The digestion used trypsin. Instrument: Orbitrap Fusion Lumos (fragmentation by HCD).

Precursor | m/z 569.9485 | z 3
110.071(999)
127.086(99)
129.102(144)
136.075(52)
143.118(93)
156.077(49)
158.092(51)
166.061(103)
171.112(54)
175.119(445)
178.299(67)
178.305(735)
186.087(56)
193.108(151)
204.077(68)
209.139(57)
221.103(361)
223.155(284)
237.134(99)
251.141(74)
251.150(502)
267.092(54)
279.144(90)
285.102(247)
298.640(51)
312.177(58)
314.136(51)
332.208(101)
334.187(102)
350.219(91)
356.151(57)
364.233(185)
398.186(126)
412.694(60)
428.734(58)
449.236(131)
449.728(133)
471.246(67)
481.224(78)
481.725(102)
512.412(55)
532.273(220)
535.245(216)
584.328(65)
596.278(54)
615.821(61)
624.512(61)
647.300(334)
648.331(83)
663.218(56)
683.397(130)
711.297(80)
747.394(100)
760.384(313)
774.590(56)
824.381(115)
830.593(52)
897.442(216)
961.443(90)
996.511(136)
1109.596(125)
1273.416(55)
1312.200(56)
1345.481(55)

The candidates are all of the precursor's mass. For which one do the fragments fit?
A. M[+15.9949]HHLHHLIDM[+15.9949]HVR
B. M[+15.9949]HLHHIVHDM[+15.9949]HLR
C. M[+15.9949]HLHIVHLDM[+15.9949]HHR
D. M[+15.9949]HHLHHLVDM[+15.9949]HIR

C, sequence M[+15.9949]HLHIVHLDM[+15.9949]HHR. Count of matched b and y ions: 3 for A, 6 for B, 16 for C and 3 for D.

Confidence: 99%
Ion assignments:
* 110.071 = Imm-H
* 158.092 = y1-NH3
* 175.119 = y1
* 221.103 = b2-CH4SO
* 267.092 = b2-H2O
* 285.102 = b2
* 298.640 = y4^2
* 312.177 = y2
* 334.187 = b3-CH4SO
* 350.219 = int HIV
* 356.151 = y5^2
* 364.233 = int LHI
* 398.186 = b3
* 412.694 = y6^2
* 449.236 = y3
* 471.246 = b4-CH4SO
* 481.224 = y7^2
* 532.273 = y4-CH4SO
* 535.245 = b4
* 584.328 = b5-CH4SO
* 596.278 = y4
* 647.300 = y5-CH4SO
* 648.331 = b5
* 683.397 = b6-CH4SO
* 711.297 = y5
* 747.394 = b6
* 760.384 = y6-CH4SO
* 824.381 = y6
* 897.442 = y7-CH4SO
* 961.443 = y7
* 996.511 = y8-CH4SO
* 1109.596 = y9-CH4SO